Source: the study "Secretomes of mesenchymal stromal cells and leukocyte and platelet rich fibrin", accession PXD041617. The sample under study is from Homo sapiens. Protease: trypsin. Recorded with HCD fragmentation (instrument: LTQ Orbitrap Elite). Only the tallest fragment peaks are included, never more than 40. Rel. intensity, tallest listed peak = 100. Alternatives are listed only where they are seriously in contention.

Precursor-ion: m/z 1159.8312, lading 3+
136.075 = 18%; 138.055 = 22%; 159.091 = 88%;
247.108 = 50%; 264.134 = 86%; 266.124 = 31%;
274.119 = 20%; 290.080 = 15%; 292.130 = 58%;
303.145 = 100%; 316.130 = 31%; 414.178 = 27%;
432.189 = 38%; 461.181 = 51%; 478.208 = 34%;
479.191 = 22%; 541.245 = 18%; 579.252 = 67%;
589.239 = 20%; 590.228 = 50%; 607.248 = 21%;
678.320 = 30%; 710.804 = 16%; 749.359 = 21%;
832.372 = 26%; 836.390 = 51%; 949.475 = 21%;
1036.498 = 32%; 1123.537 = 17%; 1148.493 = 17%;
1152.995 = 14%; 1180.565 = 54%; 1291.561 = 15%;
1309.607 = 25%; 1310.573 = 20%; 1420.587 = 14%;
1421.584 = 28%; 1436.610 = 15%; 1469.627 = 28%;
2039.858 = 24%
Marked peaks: 136.075 is Y immonium, 159.091 is W immonium, 264.134 is a2, 266.124 is int. QH, 274.119 is b2-H2O, 290.080 is int. EC(+57.02), 292.130 is b2, 303.145 is y2, 316.130 is int. WE, 414.178 is y3-H2O, 432.189 is y3, 461.181 is b3-NH3, 478.208 is b3, 479.191 is int. YWE, 579.252 is y4, 589.239 is b4-H2O, 590.228 is b4-NH3, 607.248 is b4, 678.320 is y5, 710.804 is b10-H2O++, 749.359 is y6, 836.390 is y7, 949.475 is y8, 1036.498 is y9, 1123.537 is y10, 1152.995 is y20++, 1180.565 is y11, 1309.607 is y12, 1310.573 is b9, 1420.587 is b10-H2O, 1421.584 is b10-NH3, 1469.627 is y13, 2039.858 is y18
Suggested sequence: QYWEYQFQHQPSQEEC(+57.02)EGSSLSAVFEHF
ID confidence: 0.99
Modified residues: carbamidomethylation on C16
Theoretical neutral mass: 3476.4680 Da
Precursor mass error: +1.1 ppm
Matched intensity: 88%
Cleavages seen: 18 of 27
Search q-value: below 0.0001
Protein match: Vitronectin (VTN, P04004)
Organism: Homo sapiens
Neutral mass: 3476.472 Da